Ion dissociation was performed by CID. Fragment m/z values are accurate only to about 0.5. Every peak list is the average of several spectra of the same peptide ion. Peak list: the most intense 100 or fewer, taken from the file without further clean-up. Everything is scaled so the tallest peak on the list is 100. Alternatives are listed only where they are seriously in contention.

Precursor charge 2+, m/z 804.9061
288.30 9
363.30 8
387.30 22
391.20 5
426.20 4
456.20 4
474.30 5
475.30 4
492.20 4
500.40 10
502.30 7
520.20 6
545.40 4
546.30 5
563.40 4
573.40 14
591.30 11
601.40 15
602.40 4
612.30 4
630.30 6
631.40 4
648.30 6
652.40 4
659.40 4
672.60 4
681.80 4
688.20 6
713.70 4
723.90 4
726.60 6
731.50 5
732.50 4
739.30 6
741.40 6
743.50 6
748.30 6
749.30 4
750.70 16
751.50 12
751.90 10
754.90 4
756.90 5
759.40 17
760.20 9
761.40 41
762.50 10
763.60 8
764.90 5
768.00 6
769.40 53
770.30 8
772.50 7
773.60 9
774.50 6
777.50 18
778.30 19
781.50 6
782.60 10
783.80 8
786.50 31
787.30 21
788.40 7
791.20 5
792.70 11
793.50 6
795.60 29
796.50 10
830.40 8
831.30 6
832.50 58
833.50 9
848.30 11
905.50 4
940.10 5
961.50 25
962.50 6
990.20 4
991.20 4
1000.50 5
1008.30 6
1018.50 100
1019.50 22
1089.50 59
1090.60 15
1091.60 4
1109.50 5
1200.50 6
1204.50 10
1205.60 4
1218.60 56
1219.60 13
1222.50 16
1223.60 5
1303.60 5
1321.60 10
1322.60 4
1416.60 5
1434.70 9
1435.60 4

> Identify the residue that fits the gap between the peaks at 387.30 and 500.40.
The gap comes to 113.10. The residue that fits is leucine or isoleucine (L/I), residue mass 113.08.

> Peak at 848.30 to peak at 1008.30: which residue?
Observed difference: 160.00. Matching residue: cysteine (C) with carbamidomethylation. Residue mass: 160.03.

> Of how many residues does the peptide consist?
It contains 15 residues.

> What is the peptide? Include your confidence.
FSGVEAGEAC[Carbamidomethyl]TIVLR
Estimated probability: 0.99

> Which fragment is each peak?
288.30 is y2, 387.30 is y3, 500.40 is y4, 601.40 is y5, 761.40 is y6, 832.50 is y7, 961.50 is y8, 1018.50 is y9, 1089.50 is y10, 1218.60 is y11, 659.40 is y12++, 391.20 is b4, 520.20 is b5, 591.30 is b6, 648.30 is b7, 848.30 is b9, 1008.30 is b10, 1109.50 is b11, 1222.50 is b12, 1321.60 is b13, 1434.70 is b14, 743.50 is y6-H2O, 1000.50 is y9-H2O, 1200.50 is y11-H2O, 502.30 is b5-H2O, 573.40 is b6-H2O, 630.30 is b7-H2O, 759.40 is b8-H2O, 830.40 is b9-H2O, 1204.50 is b12-H2O, 1303.60 is b13-H2O, 1416.60 is b14-H2O, 492.20 is a5, 602.40 is y5 iso1, 762.50 is y6 iso1, 833.50 is y7 iso1, 962.50 is y8 iso1, 1019.50 is y9 iso1, 1090.60 is y10 iso1, 1205.60 is b12-H2O iso1, 1219.60 is y11 iso1, 1223.60 is b12 iso1, 1322.60 is b13 iso1, 1435.60 is b14 iso1

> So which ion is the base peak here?
m/z 1018.50 is labelled y9, which refers to the last 9 residues (GEACTIVLR), charge 1+.

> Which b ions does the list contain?
b4, b5, b6, b7, b9, b10, b11, b12, b13 and b14.

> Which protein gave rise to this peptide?
Probable T-complex protein 1 subunit beta (cct2, Q10147), residues 358 to 372.

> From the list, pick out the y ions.
y2, y3, y4, y5, y6, y7, y8, y9, y10, y11 and y12.